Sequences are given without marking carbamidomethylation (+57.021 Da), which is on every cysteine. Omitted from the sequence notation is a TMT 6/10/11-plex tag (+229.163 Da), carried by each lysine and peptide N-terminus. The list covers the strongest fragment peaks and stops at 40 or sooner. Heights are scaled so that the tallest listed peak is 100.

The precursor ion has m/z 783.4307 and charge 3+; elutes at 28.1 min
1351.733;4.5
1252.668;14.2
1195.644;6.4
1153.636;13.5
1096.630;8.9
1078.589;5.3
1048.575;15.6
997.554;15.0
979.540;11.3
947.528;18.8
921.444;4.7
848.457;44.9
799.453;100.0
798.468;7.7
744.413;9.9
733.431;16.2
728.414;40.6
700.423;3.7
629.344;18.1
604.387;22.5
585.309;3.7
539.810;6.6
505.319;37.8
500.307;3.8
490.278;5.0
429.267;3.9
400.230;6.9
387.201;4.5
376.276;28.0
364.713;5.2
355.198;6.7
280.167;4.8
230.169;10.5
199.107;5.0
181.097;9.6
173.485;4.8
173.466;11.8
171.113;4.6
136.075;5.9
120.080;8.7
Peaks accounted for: 376.276 = y1, 505.319 = y2, 604.387 = y3, 733.431 = y4, 848.457 = y5, 947.528 = y6, 1048.575 = y7, 1195.644 = y8, 1252.668 = y9, 1351.733 = y10, 429.267 = b2, 500.307 = b3, 629.344 = b4, 728.414 = b5, 799.453 = b6, 997.554 = b8, 1096.630 = b9, 1153.636 = b10, 979.540 = b8-H2O, 700.423 = a5, 171.113 = int VA, 181.097 = int PT-H2O, 199.107 = int PT, 355.198 = int PTVG, 120.080 = imm(F), 230.169 = intact tag
Call: QAAEVAPTVGFTVDEVEK
Confidence in the match: 0.99
Precursor error: +1.1 ppm
Matched intensity: 84%
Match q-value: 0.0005
Protein's organism: Chlamydomonas reinhardtii
Residues whose order the peaks leave open: Q1-A2, P7-T8

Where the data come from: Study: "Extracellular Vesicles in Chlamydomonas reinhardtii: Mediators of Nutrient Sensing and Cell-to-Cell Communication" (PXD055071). Sample from Chlamydomonas reinhardtii. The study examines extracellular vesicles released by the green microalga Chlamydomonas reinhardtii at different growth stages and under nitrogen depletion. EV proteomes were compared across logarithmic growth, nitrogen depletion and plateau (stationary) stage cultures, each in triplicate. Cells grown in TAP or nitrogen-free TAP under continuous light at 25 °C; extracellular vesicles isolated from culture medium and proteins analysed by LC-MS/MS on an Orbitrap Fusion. The proteins had been digested by trypsin. For these measurements the instrument was Orbitrap Fusion and fragmentation was done by HCD.